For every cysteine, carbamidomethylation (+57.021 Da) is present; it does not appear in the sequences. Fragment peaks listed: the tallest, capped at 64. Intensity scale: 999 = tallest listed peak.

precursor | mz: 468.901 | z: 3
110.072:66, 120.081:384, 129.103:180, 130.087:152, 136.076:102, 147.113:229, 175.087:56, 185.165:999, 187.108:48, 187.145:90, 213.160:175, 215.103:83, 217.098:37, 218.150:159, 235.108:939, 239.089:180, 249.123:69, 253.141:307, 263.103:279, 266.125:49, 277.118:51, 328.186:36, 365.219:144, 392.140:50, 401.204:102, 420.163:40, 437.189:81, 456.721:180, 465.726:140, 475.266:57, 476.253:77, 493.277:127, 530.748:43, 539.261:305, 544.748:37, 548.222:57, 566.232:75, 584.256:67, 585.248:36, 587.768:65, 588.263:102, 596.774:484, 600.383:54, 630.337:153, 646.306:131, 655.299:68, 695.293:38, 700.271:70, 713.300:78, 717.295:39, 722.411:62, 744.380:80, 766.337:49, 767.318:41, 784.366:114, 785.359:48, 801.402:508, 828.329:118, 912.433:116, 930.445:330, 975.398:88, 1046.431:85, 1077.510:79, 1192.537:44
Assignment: LVDFEGNHQFAK
Certainty: confident
Not ruled out: none
Mods: none | Chemical formula: C64H93N17O19 | Matched intensity: 74% | Cleavages seen: 11 of 11 | Protein match: Ficolin-1 (FCN1, O00602) | Protein's organism: Homo sapiens | Precursor neutral mass: 1403.681 Da
What each peak is:
147.113 → y1+
218.150 → y2+
365.219 → y3+
493.277 → y4+
630.337 → y5+
744.380 → y6+
801.402 → y7+
401.204 → y7++
930.445 → y8+
465.726 → y8++
1077.510 → y9+
539.261 → y9++
1192.537 → y10+
596.774 → y10++
646.306 → y11++
213.160 → b2+
328.186 → b3+
129.103 → y1-H2O+
130.087 → y1-NH3+
475.266 → y4-H2O+
476.253 → y4-NH3+
530.748 → y9-NH3++
587.768 → y10-H2O++
588.263 → y10-NH3++
185.165 → a2+
187.108 → VD-CO internal
215.103 → VD internal
235.108 → DF-CO internal
249.123 → FE-CO internal
263.103 → DF internal
266.125 → HQ internal
277.118 → FE internal
437.189 → GNHQ internal
110.072 → immonium H
120.081 → immonium F

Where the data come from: The origin of the sample is Homo sapiens. Fragmentation was done with HCD.